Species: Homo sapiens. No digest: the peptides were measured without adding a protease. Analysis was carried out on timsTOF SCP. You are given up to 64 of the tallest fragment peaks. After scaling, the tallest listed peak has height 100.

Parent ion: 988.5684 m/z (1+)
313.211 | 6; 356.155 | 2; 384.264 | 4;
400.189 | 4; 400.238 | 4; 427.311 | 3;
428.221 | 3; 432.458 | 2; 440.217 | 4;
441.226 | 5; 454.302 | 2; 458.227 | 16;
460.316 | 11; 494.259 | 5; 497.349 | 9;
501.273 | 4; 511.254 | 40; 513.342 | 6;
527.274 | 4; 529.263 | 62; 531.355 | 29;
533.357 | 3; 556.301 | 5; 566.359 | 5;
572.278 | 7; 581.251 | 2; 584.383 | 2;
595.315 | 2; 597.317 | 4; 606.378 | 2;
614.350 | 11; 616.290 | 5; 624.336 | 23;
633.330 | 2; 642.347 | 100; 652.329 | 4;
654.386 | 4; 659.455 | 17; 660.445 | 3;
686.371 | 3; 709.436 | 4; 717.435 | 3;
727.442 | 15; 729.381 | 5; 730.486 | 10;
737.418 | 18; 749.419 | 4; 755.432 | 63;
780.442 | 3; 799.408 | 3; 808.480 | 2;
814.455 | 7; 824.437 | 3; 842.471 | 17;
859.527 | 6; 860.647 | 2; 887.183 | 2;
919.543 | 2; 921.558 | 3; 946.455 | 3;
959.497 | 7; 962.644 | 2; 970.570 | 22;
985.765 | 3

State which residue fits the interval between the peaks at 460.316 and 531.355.
Observed difference: 71.039. Matching residue: alanine (A). Residue mass: 71.037.

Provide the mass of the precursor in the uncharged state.
987.561 Da, the result of (m/z minus 1.00728) times 1.

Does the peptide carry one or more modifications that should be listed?
No modification to report.

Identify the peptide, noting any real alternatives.
EEAKAIISK (secure)

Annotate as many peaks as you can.
642.347 is b6; 755.432 is b7; 529.263 is b5; 511.254 is b5-H2O; 531.355 is y5; 624.336 is b6-H2O; 970.570 is precursor-H2O; 737.418 is b7-H2O; 659.455 is y6; 842.471 is b8; 458.227 is b4; 727.442 is a7; 460.316 is y4; 614.350 is a6; 730.486 is y7; 859.527 is y8; 513.342 is y5-H2O; 501.273 is a5; 384.264 is AKAI internal; 440.217 is b4-H2O